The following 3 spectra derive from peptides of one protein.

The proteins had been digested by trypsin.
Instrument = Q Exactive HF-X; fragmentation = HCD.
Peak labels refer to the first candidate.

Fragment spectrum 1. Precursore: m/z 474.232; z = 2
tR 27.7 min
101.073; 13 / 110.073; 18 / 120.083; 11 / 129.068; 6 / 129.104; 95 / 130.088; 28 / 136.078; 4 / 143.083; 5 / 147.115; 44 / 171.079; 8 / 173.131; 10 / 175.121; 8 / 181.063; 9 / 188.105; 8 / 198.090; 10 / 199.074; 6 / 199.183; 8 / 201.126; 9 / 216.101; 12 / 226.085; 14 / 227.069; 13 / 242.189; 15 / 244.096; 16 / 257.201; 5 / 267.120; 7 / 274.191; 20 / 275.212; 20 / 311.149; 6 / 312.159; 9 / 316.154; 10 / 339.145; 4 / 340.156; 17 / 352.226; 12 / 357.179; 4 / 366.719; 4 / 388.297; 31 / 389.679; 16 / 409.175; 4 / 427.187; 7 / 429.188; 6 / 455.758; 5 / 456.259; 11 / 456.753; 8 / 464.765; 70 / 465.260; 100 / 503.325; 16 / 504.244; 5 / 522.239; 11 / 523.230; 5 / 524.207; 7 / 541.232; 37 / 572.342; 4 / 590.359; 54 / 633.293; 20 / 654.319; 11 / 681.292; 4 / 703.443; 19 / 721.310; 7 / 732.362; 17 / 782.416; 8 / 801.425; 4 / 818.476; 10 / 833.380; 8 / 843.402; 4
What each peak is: y1 175.121 | y2 274.191 | y4 504.244 | y5 633.293 | y6 732.362 | b2 216.101 | b2-H2O 198.090 | b2-NH3 199.074 | b4-NH3 427.187 | b5-H2O 541.232 | a2 188.105
Rank 1: NTVEDDVR
Estimated confidence: 99%
Alternatives: nothing close
Likely also present: QDLSDLKK (2+), giving y1 147.115 | b2 244.096 | y2 275.212 | b3 357.179 | y3 388.297 | y4 503.325 | y5 590.359 | y6 703.443 | y7 818.476

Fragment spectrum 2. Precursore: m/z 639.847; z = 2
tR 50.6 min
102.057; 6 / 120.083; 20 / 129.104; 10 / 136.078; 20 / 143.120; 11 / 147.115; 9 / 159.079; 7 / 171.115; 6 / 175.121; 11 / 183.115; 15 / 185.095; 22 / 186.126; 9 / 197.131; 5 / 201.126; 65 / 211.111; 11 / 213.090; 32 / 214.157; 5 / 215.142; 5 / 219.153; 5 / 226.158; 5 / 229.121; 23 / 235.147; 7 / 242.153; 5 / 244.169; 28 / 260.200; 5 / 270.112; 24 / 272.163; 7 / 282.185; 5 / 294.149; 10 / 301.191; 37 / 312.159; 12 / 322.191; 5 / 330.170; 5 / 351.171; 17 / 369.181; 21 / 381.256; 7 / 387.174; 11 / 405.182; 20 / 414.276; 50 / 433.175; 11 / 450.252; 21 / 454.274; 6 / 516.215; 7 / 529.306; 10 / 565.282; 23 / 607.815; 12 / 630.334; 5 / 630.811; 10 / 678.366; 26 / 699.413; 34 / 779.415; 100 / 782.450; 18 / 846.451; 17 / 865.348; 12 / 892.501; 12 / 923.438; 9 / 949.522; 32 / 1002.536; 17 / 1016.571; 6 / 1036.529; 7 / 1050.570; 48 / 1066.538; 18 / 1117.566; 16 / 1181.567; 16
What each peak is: y1 175.121 | y2 322.191 | y3 450.252 | y4 565.282 | y5 678.366 | y6 779.415 | y7 892.501 | y8 949.522 | y9 1050.570 | b2 229.121 | b3 330.170 | b2-H2O 211.111 | b3-H2O 312.159 | b4-H2O 369.181 | a1 102.057 | a2 201.126 | int(GI-CO) 143.120 | int(TG) 159.079 | int(GI) 171.115 | int(IT-H2O) 197.131 | int(IT) 215.142 | int(TGI) 272.163 | imm F 120.083
Rank 1: EVTGITLDQFR
Estimated confidence: 99%
Alternatives: nothing close

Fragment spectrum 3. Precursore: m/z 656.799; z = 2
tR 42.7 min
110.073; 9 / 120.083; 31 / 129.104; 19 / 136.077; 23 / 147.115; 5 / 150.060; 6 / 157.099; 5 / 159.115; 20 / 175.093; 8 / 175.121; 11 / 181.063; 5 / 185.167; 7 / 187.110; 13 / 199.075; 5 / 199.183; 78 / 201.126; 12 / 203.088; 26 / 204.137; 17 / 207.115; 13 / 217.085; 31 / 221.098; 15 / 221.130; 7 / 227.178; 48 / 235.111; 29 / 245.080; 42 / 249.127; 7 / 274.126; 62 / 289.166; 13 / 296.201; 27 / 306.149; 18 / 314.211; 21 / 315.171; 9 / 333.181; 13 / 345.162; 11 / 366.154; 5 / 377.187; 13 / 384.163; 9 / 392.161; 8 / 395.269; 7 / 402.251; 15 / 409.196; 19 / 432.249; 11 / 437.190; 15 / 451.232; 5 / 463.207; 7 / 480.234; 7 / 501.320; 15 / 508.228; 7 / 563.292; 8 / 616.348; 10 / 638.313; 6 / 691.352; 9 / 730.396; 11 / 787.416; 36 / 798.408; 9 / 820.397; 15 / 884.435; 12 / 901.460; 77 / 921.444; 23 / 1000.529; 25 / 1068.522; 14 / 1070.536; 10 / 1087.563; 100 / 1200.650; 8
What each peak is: y1 147.115 | y2 204.137 | y3 333.181 | y4 432.249 | y5 563.292 | y6 691.352 | y7 820.397 | y8 921.444 | y9 1068.522 | b2 245.080 | y1-H2O 129.104 | y2-NH3 187.110 | y3-H2O 315.171 | a2 217.085 | imm F 120.083
Rank 1: DEFTEQMVEGK
Estimated confidence: 99%
Alternatives: nothing close
Likely also present: ILSVNGNDVINR (2+), giving y1 175.121 | b2 227.178 | y2 289.166 | b3 314.211 | y3 402.251 | y4 501.320 | y5 616.348 | y6 730.396 | y7 787.416 | y8 901.460 | y9 1000.529 | y10 1087.563 | y11 1200.650

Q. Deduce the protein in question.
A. DEAD/DEAH box helicase family protein (KII88_09180, A0AB35G1V1, Leuconostoc gelidum).

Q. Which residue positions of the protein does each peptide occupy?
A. DEFTEQMVEGK (236-246), NTVEDDVR (858-865), EVTGITLDQFR (903-913).

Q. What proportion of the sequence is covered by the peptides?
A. Of 1092 residues, they cover 30 (3%).